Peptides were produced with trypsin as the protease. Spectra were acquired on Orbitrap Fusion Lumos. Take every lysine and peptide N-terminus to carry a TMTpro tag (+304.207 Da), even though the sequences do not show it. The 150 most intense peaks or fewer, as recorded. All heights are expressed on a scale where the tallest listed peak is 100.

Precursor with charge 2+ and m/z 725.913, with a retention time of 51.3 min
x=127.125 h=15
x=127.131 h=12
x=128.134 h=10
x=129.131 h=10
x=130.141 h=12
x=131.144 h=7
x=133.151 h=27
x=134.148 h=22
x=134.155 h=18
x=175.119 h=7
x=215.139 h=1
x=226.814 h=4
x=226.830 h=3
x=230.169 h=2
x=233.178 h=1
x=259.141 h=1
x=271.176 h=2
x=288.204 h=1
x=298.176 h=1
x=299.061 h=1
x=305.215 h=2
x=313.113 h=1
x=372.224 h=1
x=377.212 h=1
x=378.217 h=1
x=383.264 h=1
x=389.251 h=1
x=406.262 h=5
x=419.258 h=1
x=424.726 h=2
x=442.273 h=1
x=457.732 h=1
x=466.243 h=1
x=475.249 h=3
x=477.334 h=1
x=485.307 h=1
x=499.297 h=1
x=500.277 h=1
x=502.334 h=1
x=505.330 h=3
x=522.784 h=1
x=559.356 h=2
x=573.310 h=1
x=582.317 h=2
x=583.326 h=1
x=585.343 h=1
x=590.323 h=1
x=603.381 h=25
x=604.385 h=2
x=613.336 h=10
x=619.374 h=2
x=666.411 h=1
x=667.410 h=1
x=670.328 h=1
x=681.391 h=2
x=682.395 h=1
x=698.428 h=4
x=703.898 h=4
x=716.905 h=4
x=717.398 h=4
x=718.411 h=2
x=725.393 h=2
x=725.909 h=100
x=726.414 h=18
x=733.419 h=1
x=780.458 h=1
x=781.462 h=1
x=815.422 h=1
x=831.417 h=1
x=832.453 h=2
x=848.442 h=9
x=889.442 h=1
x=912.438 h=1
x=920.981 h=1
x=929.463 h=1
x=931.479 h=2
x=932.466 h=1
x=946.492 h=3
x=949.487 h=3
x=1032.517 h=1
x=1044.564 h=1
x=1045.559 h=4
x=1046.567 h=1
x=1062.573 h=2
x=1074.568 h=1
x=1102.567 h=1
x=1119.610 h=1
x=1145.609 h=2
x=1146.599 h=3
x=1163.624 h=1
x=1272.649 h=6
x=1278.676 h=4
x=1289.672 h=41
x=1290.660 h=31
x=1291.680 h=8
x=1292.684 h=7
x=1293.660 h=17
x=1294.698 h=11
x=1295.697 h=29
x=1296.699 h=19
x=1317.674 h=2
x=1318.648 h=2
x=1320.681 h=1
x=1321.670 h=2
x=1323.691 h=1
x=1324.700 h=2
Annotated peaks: {"127.13": "reporter", "127.13": "reporter", "128.13": "reporter", "129.13": "reporter", "130.14": "reporter", "131.14": "reporter", "133.15": "reporter", "134.15": "reporter", "134.16": "reporter", "175.12": "y1", "271.18": "y2-NH3", "288.20": "y2", "305.22": "cleaved tag", "372.22": "y3-NH3", "389.25": "y3", "406.26": "b1", "477.33": "a2", "485.31": "y4-NH3", "502.33": "y4", "505.33": "b2", "603.38": "y5", "604.39": "y5+i", "619.37": "b3", "716.91": "precursor-H2O²⁺", "717.40": "precursor-NH3²⁺", "718.41": "y6", "725.91": "precursor²⁺", "726.41": "precursor²⁺+i", "733.42": "b4", "815.42": "y7-NH3", "831.42": "b5-NH3", "832.45": "y7", "848.44": "b5", "929.46": "y8-NH3", "931.48": "b6-H2O", "932.47": "b6-NH3", "946.49": "y8", "949.49": "b6", "1044.56": "b7-H2O", "1045.56": "y9", "1046.57": "y9+i", "1062.57": "b7", "1145.61": "b8-H2O", "1146.60": "b8-NH3", "1163.62": "b8"}
Assignment: TVNNDTLTIR
Certainty: very high
Could also be: none close
Mods: only the fixed ones
Calculated mass: 1449.8112 Da
Matched intensity: 58%
Backbone bonds with an ion: 9 of 9
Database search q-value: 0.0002
Measured neutral mass: 1449.811 Da
Residues whose order the peaks leave open: none